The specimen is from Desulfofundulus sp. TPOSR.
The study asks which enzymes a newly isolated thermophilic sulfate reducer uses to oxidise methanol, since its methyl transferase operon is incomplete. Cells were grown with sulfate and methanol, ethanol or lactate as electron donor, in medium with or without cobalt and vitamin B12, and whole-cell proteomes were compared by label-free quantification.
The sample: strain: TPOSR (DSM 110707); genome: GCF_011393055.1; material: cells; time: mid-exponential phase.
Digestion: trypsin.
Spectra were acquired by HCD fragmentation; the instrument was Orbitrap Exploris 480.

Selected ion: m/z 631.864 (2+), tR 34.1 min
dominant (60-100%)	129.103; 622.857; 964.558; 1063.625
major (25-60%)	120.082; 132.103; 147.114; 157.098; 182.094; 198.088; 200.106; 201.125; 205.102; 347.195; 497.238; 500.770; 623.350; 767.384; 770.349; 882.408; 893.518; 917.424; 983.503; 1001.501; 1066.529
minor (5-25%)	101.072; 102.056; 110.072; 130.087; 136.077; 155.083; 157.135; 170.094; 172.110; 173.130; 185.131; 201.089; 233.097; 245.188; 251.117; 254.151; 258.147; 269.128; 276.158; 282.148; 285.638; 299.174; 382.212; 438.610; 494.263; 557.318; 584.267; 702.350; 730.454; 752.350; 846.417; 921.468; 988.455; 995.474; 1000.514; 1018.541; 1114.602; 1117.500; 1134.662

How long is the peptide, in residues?
11 amino acid residues.

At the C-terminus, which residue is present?
Leucine or isoleucine (L/I)

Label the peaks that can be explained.
y1 +L: 132.10
y2 +L: 245.19
y6: 730.45
y7 +Y: 893.52
y8 +A: 964.56
y9 +V: 1063.63
y10 +A: 1134.66
b2 +QA: 200.11
b3 +V: 299.17
b9: 1018.54
b2-H2O: 182.09
b3-NH3: 282.15
b9-H2O++: 500.77
b10-NH3: 1114.60
a1: 101.07
a2: 172.11
prec-H2O++: 622.86
prec-NH3++: 623.35
int. LS-CO: 173.13
int. LS: 201.13
imm. E: 102.06
imm. Y: 136.08

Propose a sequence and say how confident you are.
QAVAYRELSLL
Chance of being right: 0.99

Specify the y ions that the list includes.
y1, y2, y6, y7, y8, y9 and y10.

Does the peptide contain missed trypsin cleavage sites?
The count is 1, after R6.